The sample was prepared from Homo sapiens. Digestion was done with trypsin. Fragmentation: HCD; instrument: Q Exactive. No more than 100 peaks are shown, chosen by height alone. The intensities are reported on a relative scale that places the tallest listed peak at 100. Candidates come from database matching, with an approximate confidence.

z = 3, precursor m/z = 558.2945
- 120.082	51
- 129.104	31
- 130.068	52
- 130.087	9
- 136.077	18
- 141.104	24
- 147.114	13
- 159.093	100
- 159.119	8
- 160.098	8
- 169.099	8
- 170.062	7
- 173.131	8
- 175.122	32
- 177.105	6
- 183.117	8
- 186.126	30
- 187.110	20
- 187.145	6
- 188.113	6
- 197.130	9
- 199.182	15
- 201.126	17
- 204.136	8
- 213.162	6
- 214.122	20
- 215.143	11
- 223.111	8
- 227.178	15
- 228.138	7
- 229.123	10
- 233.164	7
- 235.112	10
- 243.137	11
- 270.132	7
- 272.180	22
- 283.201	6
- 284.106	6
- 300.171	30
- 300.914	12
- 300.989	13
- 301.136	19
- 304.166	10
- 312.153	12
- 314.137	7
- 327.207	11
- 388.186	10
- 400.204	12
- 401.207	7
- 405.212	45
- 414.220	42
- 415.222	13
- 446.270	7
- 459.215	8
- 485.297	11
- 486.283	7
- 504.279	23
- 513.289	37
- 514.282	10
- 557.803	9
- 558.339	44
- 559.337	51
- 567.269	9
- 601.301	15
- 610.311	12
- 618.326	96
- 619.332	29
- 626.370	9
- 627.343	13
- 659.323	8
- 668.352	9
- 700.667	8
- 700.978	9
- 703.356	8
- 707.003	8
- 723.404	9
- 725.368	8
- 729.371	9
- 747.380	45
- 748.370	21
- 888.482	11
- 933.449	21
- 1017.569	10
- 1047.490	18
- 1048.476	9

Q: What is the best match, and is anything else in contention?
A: IWNVINWENVTER 0.99

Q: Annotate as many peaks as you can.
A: 175.122 y(1), 304.166 y(2), 405.212 y(3), 504.279 y(4), 618.326 y(5), 747.380 y(6), 933.449 y(7), 1047.490 y(8), 300.171 b(2), 414.220 b(3), 513.289 b(4), 626.370 b(5), 388.186 y(3)-NH3, 601.301 y(5)-NH3, 729.371 y(6)-H2O, 272.180 a(2), 327.207 int. NVI, 400.204 int. WNV, 159.093 immonium W, 160.098 immonium W 13C, 415.222 b(3) 13C, 619.332 y(5) 13C

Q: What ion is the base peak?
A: At m/z 159.093: immonium W, corresponding to the immonium ion of tryptophan.

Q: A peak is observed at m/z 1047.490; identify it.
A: Peak m/z 1047.490 -> y(8): the last 8 residues (NWENVTER), charge 1+.

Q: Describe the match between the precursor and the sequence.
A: The calculated value is m/z 558.2862, and the resulting error is +14.8 ppm.

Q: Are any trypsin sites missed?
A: None were missed.